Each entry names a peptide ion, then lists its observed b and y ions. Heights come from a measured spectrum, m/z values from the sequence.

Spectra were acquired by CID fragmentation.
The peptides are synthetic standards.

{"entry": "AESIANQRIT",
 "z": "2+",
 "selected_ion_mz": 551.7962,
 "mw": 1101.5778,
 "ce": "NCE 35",
 "mz_values": [201.087,233.150,288.119,389.251,401.203,408.240,435.725,451.756,472.240,492.267,516.278,517.309,586.283,631.352,702.389,714.342,815.473,870.443,902.505,983.527],
 "intensity_values": [13,8,9,18,15,4,47,34,12,100,12,23,3,36,54,4,11,24,19,3],
 "assignment": ["b2","y2","b3","y3","b4","y7 2+","b8 2+","y8 2+","b5","b9 2+","y9 2+","y4","b6","y5","y6","b7","y7","b8","y8","b9"]}

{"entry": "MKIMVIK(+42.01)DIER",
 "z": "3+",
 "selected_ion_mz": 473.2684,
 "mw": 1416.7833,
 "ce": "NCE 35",
 "mz_values": [175.119,209.126,260.143,266.640,302.171,304.162,351.693,358.714,373.227,408.235,417.246,443.766,457.769,501.280,504.267,523.289,532.273,557.822,579.831,603.336,622.343,643.879,702.378,716.420,815.462,886.525,914.531,1001.552],
 "intensity_values": [5,1,7,2,3,16,38,14,4,72,16,57,35,17,13,5,100,6,12,44,7,36,49,17,8,2,2,3],
 "assignment": ["y1","y3 2+","b2","y4 2+","b5 2+","y2","y5 2+","b6 2+","b3","y6 2+","y3","b7 2+","y7 2+","b8 2+","b4","y8 2+","y4","b9 2+","y9 2+","b5","b10 2+","y10 2+","y5","b6","y6","b7","y7","b8"]}

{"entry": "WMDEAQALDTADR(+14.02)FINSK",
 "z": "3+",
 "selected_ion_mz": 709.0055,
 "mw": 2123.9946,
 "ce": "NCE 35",
 "mz_values": [318.127,389.732,433.154,447.246,533.288,562.197,590.801,608.340,633.234,647.344,682.862,746.891,761.292,778.457,782.410,846.931,904.445,945.413,969.965,989.952,1065.569],
 "intensity_values": [5,2,2,2,4,4,6,2,4,9,26,21,1,2,24,12,100,1,22,2,1],
 "assignment": ["b2","y6 2+","b3","y7 2+","y9 2+","b4","y10 2+","y5","b5","y11 2+","y12 2+","y13 2+","b6","y6","y14 2+","y15 2+","y16 2+","b8","y17 2+","b17 2+","y9"]}

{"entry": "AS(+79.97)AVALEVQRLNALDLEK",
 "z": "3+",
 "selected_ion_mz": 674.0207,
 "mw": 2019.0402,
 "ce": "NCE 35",
 "mz_values": [276.155,310.080,389.239,401.719,409.148,458.261,480.185,504.266,536.311,553.274,593.269,600.341,617.350,649.875,688.388,702.356,714.396,722.312,758.898,770.938,802.430,806.457,816.411,821.380,855.991,872.953,891.510,915.515,937.475,949.439,1071.616,1105.540,1218.624],
 "intensity_values": [2,2,4,2,7,3,4,17,10,5,4,15,15,31,4,4,43,3,5,37,11,100,5,2,16,5,9,4,3,3,1,1,1],
 "assignment": ["y2","b3","y3","y7 2+","b4","y8 2+","b5","y4","y9 2+","b10 2+","b6","y10 2+","y5","y11 2+","y6","b13 2+","y12 2+","b7","b14 2+","y13 2+","y7","y14 2+","b15 2+","b8","y15 2+","b16 2+","y16 2+","y8","b17 2+","b9","y9","b10","b11"]}

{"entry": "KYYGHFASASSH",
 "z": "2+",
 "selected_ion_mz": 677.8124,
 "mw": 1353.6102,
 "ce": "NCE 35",
 "mz_values": [243.109,292.166,330.141,401.178,422.191,450.702,455.229,477.727,488.210,512.250,513.246,532.233,556.762,559.247,600.278,613.765,649.309,706.315,796.378,843.374,867.415,900.396,954.447,1025.484,1063.459,1112.516,1199.548,1226.522],
 "intensity_values": [7,7,10,6,5,2,6,2,24,9,4,17,1,29,5,100,23,26,18,14,19,29,8,15,34,18,35,15],
 "assignment": ["y2","b2","y3","y4","y8 2+","y9 2+","b3","b8 2+","y5","b4","b9 2+","y10 2+","b10 2+","y6","b11 2+","y11 2+","b5","y7","b6","y8","b7","y9","b8","b9","y10","b10","b11","y11"]}

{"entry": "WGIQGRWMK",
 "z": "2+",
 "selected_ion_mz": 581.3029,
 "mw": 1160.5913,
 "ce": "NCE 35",
 "mz_values": [244.108,278.153,339.181,357.192,403.211,442.730,459.753,464.233,485.251,488.263,508.250,542.272,620.334,677.355,698.373,805.414,884.453,918.498,975.519,1015.493],
 "intensity_values": [52,10,2,22,10,7,61,16,15,72,19,6,7,100,23,99,21,22,29,82],
 "assignment": ["b2","y2","y5 2+","b3","y6 2+","b7 2+","y7 2+","y3","b4","y8 2+","b8 2+","b5","y4","y5","b6","y6","b7","y7","y8","b8"]}

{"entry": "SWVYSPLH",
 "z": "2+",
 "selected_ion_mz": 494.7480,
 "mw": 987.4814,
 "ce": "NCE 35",
 "mz_values": [274.119,358.192,366.214,373.187,451.232,453.246,536.250,616.309,623.282,715.377],
 "intensity_values": [78,2,4,33,2,17,6,67,2,100],
 "assignment": ["b2","y6 2+","y3","b3","y7 2+","y4","b4","y5","b5","y6"]}

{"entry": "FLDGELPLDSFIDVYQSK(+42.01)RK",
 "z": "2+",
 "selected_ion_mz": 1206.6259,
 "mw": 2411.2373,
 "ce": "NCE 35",
 "mz_values": [376.187,473.319,560.352,562.251,663.364,675.335,688.410,706.880,764.394,820.936,851.473,869.462,885.472,926.004,950.542,990.525,1000.499,1019.036,1055.523,1065.569,1076.550,1087.531,1133.092,1133.573,1178.653,1234.599,1325.721,1347.683,1412.753,1462.710,1527.780,1561.778,1640.864,1724.842,1737.917,1851.001,1852.900],
 "intensity_values": [3,3,6,7,1,11,7,5,1,3,28,51,4,14,60,3,20,100,2,39,9,1,4,4,21,6,7,5,88,19,17,3,9,2,86,4,1],
 "assignment": ["b3","y3","y4","b5","y10 2+","b6","y5","y11 2+","y12 2+","y13 2+","y6","y14 2+","b8","y15 2+","y7","y16 2+","b9","y17 2+","b18 2+","y8","y18 2+","b10","y19 2+","b19 2+","y9","b11","y10","b12","y11","b13","y12","b14","y13","b15","y14","y15","b16"]}